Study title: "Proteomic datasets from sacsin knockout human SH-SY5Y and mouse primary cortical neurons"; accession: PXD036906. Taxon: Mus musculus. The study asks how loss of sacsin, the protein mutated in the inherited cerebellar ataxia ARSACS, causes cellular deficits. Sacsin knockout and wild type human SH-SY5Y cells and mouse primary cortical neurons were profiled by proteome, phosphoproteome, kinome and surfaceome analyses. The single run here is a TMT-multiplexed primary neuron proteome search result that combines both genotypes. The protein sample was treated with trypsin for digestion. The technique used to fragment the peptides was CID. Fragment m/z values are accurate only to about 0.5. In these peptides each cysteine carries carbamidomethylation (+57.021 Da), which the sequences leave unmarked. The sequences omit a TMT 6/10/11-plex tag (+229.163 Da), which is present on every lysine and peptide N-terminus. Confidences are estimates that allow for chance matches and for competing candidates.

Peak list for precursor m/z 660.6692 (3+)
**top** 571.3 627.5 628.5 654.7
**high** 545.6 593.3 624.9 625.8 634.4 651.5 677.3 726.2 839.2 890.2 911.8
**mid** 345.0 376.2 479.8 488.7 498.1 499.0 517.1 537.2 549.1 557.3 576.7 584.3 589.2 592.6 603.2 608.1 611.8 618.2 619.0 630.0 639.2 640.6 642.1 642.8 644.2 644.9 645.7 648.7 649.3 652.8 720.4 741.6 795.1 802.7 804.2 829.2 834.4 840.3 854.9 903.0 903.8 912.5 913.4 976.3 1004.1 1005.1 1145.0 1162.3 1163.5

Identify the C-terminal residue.
The residue is arginine (R).

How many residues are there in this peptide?
A total of 14 residues.

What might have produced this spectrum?
DLYGPDNHLVEWHR
Estimated probability: 99%

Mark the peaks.
precursor-H2O+++: 654.7
b9++: 627.5
b8++: 571.3
y5: 726.2
a3: 593.3
b6: 890.2
y10++: 651.5
y8++: 545.6
b10++: 677.3
y6: 839.2
b11++: 741.6
y7: 976.3
y9++ or b3-H2O: 603.2
y3: 498.1
b1: 345.0
y7++: 488.7
y6 isotope: 840.3

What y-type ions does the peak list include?
y3, y5, y6, y7, y8 and y10.

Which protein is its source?
SWI/SNF-related matrix-associated actin-dependent regulator of chromatin subfamily D member 1 (Smarcd1, Q61466), residues 247 to 260 (shared; other genes: 1).

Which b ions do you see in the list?
b1, b6, b8, b9, b10 and b11.

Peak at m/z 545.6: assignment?
m/z 545.6 is labelled y8++, which refers to the last 8 residues (NHLVEWHR), charge 2+.